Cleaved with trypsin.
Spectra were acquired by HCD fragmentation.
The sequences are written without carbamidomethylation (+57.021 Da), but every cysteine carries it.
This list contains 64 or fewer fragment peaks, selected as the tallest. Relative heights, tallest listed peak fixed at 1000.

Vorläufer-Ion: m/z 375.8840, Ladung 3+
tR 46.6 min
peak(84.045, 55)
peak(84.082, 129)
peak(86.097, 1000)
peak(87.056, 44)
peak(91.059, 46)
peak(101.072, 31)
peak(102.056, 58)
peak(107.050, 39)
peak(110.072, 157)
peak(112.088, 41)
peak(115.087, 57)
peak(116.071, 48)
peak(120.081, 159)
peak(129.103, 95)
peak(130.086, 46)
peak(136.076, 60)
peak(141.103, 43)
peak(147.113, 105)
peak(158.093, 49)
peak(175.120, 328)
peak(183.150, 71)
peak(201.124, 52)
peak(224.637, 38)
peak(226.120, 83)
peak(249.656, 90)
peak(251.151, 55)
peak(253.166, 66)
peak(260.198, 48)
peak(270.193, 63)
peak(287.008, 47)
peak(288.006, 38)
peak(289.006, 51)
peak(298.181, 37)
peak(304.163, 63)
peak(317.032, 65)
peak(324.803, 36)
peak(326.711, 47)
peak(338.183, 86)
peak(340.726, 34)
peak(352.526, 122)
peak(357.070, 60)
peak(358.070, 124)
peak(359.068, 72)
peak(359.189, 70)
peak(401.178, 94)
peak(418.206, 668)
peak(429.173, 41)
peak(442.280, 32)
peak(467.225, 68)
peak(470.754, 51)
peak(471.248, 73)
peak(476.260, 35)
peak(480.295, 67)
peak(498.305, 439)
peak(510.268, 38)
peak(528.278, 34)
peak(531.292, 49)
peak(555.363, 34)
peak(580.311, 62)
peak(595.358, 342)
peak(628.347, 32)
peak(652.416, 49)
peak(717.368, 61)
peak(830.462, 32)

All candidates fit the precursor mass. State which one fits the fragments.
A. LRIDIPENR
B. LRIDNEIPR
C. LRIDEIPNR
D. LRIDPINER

Option D.

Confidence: confident, 99%
Labelled peaks: 86.097 immonium L/I; 418.206 y3; 498.305 b4; 595.358 b5; 175.120 y1; 401.178 y3-NH3; 249.656 b4^2+; 480.295 b4-H2O; 253.166 b2-NH3; 304.163 y2; 270.193 b2; 102.056 immonium E; 84.045 immonium E-H2O; 158.093 y1-NH3; 531.292 y4; 87.056 immonium N; 112.088 immonium R-NH3; 298.181 b5^2+; 628.347 y5